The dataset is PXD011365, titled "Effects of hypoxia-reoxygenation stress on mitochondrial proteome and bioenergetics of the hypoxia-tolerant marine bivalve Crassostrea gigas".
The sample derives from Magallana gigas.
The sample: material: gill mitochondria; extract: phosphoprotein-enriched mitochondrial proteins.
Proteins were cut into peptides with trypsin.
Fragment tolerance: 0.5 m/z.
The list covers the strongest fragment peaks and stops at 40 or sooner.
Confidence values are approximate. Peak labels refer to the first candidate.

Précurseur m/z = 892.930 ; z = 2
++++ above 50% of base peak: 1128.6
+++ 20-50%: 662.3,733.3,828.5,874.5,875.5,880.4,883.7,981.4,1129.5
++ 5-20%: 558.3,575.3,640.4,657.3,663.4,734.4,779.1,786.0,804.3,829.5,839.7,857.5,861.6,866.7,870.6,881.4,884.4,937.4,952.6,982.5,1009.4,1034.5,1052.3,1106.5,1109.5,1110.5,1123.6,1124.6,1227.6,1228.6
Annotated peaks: 575.3 is y5 | 662.3 is y6 +S | 733.3 is y7 +A | 880.4 is y8 +F | 981.4 is y9 +T | 1128.6 is y10 +F | 1227.6 is y11 +V | 786.0 is y14(2+) +TNQ | 558.3 is b5 | 657.3 is b6 +V | 804.3 is b7 +F | 1052.3 is b9 +TF | 1123.6 is b10 +A | 1110.5 is y10-H2O | 640.4 is b6-NH3 | 1034.5 is b9-H2O | 1106.5 is b10-NH3 | 663.4 is y6 iso1 | 734.4 is y7 iso1 | 881.4 is y8 iso1 | 982.5 is y9 iso1 | 1124.6 is b10 iso1 | 1129.5 is y10 iso1 | 1228.6 is y11 iso1
Best candidate: VDTNQVFTFASNTANR - 0.99
Modifications: none | Elemental formula: C76H117N23O27 | Intensity explained: 64% | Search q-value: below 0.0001 | Observed mass: 1783.845 Da | Residues whose order the peaks leave open: V1-D2, T3-Q5, N12-R16